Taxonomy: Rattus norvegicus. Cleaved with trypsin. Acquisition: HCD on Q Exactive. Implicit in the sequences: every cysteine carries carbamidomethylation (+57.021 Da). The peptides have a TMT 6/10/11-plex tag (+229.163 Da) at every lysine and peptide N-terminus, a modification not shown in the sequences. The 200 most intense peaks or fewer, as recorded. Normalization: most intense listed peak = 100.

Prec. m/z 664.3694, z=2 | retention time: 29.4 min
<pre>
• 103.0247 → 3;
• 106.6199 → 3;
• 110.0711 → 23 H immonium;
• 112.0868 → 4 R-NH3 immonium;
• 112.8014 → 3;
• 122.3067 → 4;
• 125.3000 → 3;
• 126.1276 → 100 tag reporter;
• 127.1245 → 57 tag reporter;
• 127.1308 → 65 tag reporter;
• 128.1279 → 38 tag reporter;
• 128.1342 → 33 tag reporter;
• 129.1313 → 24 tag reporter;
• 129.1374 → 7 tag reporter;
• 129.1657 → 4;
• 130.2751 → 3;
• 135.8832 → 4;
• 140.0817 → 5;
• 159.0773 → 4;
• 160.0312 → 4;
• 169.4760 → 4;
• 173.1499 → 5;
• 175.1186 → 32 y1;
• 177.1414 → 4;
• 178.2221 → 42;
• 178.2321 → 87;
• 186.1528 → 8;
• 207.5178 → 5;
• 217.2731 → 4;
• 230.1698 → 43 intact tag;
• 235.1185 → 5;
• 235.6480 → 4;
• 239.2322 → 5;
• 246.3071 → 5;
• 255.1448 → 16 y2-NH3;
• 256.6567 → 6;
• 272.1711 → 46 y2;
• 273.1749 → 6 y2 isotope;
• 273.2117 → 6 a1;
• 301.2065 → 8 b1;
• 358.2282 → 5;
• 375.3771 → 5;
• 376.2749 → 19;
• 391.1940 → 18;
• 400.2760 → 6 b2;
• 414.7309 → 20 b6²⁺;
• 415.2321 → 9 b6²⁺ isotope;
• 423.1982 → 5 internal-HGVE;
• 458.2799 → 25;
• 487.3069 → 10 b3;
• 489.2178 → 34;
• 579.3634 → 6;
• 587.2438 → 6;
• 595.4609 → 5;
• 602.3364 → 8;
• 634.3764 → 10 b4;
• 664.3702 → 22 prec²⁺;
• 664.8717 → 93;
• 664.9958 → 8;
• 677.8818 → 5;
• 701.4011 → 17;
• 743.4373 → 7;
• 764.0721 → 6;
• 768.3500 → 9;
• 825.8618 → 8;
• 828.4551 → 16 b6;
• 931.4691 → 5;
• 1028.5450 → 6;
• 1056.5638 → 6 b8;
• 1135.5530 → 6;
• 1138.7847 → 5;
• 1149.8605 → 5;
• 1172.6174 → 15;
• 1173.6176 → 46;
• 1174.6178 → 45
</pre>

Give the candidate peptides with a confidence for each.
AVSFHGVEPR, probability 99%

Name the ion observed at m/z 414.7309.
Peak m/z 414.7309 -> b6²⁺: the first 6 residues (AVSFHG), charge 2+.

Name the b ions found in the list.
b1, b2, b3, b4, b6 and b8.

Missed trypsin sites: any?
Zero missed sites.